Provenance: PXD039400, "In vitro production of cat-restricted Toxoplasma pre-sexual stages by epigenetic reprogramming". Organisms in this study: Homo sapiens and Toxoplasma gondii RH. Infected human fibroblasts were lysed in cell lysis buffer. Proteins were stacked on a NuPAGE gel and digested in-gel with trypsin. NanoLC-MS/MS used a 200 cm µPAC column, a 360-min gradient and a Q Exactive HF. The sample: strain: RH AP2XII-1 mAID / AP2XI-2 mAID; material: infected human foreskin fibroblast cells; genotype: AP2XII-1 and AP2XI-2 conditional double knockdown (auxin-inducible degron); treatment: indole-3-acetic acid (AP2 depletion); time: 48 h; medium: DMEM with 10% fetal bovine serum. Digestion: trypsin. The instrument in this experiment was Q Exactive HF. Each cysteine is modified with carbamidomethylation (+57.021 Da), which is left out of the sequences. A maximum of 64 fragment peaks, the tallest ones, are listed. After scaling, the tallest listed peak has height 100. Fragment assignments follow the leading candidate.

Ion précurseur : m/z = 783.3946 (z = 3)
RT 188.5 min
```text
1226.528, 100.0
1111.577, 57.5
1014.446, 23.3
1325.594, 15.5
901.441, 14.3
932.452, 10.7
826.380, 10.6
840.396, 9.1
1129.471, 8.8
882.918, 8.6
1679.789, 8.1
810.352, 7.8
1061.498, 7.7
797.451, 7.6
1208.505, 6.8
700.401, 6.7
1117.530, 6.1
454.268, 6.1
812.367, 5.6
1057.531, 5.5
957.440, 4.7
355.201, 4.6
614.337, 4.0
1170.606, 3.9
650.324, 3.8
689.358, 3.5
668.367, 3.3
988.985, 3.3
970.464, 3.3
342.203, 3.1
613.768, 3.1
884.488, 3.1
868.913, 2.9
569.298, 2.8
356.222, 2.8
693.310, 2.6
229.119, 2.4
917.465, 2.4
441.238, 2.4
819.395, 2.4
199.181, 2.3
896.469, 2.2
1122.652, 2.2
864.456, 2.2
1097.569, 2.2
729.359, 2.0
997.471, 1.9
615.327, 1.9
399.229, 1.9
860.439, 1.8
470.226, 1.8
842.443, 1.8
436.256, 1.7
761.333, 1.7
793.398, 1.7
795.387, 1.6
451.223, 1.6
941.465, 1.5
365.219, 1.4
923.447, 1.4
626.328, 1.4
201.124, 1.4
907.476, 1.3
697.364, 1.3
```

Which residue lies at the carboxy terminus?
R, arginine.

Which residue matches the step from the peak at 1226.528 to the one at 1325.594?
Subtraction gives 99.066, which matches the residue mass of valine (V) (99.068).

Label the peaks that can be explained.
y10	1226.53
y8	1014.45
y11	1325.59
y14++	840.40
y9	1129.47
y14	1679.79
y6	810.35
y18++	1061.50
y10-H2O	1208.51
int(PEKV)	454.27
y7	957.44
int(PEK)	355.20
y5	650.32
y10++	613.77
b3	356.22
a2	199.18
b10	1122.65
int(DPEK)	470.23
b16++	923.45

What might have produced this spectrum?
ILEVVDPEKVPDGFCFQEAR, probability 0.99
Likely also present: EVLLPLPDAEGLSGR, 2+, precursor 783.43. Ions: b2 229.12, b3 342.20, y7 689.36, y9 901.44, y11 1111.58